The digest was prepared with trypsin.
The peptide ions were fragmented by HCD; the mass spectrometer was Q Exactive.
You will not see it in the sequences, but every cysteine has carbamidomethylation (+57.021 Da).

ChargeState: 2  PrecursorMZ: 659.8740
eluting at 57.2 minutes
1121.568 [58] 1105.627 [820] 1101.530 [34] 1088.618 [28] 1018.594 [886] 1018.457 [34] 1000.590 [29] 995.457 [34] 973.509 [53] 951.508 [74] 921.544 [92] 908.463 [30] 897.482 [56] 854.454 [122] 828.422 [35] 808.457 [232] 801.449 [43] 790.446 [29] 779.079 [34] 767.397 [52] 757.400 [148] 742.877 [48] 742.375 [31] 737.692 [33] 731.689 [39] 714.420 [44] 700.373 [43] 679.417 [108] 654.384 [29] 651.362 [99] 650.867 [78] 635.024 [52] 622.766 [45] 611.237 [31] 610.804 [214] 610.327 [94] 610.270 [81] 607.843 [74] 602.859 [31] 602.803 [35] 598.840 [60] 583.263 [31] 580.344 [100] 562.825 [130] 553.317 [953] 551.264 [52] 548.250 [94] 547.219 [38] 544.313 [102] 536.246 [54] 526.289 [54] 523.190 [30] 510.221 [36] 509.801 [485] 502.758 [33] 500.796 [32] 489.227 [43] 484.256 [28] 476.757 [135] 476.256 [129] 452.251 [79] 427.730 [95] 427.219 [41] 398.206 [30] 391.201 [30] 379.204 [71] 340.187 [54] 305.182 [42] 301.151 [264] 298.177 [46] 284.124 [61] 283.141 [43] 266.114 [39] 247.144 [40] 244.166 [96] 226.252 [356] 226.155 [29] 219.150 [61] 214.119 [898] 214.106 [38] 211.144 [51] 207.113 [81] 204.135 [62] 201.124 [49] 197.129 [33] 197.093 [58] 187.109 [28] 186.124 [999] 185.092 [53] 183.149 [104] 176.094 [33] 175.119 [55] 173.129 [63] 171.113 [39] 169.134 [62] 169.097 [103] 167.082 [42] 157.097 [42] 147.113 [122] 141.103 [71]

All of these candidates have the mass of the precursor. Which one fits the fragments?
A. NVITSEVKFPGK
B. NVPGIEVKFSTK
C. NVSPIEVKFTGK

Option C.

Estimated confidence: secure, 99%
Fragment ions:
a2 186.124
y10^2 553.317
b2 214.119
y9 1018.594
y10 1105.627
y9^2 509.801
b3 301.151
y7 808.457
y1 147.113
y6 679.417
PI-28 internal 183.149
y10-18^2 544.313
y5 580.344
precursor-17^2 651.362
y8 921.544
y4 452.251
precursor-18^2 650.867
y2 204.135
b3-17 284.124
b2-17 197.093
PIE internal 340.187
SP internal 185.092
PI internal 211.144
SPI internal 298.177
PIEVKF internal 714.420
b3-18 283.141
SP-28 internal 157.097
y3 305.182
SP-18 internal 167.082
SPIE internal 427.219
y9-18^2 500.796
b4 398.206
y7-18 790.446
y9-18 1000.590
y2-17 187.109